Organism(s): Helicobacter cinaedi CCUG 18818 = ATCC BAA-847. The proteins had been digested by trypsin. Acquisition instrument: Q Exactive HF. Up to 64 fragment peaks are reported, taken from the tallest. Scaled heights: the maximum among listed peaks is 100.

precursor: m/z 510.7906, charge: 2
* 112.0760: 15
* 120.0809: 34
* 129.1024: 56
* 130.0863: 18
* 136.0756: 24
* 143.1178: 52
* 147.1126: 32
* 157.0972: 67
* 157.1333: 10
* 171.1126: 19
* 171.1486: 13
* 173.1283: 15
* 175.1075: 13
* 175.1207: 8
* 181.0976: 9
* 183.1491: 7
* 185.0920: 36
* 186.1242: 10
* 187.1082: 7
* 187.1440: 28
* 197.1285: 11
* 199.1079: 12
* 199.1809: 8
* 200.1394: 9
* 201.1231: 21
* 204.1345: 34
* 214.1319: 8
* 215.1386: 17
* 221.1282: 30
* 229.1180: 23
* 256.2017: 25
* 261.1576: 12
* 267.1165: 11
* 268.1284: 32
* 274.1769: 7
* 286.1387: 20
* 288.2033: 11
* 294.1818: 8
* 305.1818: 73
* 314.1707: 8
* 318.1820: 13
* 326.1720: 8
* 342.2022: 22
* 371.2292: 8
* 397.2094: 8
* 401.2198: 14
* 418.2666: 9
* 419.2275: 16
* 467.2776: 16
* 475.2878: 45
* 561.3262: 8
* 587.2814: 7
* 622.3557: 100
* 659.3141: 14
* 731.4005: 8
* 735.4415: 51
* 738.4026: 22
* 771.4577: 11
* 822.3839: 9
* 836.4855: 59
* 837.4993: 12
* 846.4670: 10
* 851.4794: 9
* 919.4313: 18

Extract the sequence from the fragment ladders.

A precursor at m/z 510.7906 with charge 2+ means a neutral mass of 1019.567 Da.

Starting from water plus a proton (19.018), the y series reads from the C-terminus:
y1 147.1126: +128.0948 = K
y2 204.1345: +57.0219 = G
y3 305.1818: +101.0473 = T
y4 418.2666: +113.0848 = L/I
y5 475.2878: +57.0212 = G
y6 622.3557: +147.0679 = F
y7 735.4415: +113.0858 = L/I
y8 836.4855: +101.0440 = T
Whole peptide (MH+) minus the last y ion: 184.09 = a gap that may be P + S (this step gives no order)

b series, reading in from the N-terminus, initial value a proton (1.007):
b2 185.0920: +184.0847 = a gap that may be P + S (this step gives no order)
b3 286.1387: +101.0467 = T

So far the sequence reads [gap 184.0847]TLFGLTGK, with masses in place of the unread parts. L stands for leucine or isoleucine, which have the same mass.

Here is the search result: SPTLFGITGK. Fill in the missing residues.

184.0847: SP, 184.085 by calculation
The whole peptide comes to 1019.565 Da, against 1019.567 measured.

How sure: 0.99
Fragment assignments: [(622.3557, "y6+"), (305.1818, "y3+"), (157.0972, "a2+"), (836.4855, "y8+"), (129.1024, "y1-H2O+"), (143.1178, "internal GI-CO"), (735.4415, "y7+"), (475.2878, "y5+"), (185.0920, "b2+"), (120.0809, "imm(F)"), (204.1345, "y2+"), (268.1284, "b3-H2O+"), (147.1126, "y1+"), (187.1440, "internal TL-CO"), (286.1387, "b3+"), (171.1126, "internal GI"), (130.0863, "y1-NH3+"), (215.1386, "internal TL"), (419.2275, "internal TLFG"), (467.2776, "y9++"), (318.1820, "internal LFG"), (261.1576, "internal LF"), (199.1079, "internal PT"), (197.1285, "internal TL-H2O"), (186.1242, "y2-H2O+"), (418.2666, "y4+"), (181.0976, "internal PT-H2O"), (187.1082, "y2-NH3+")]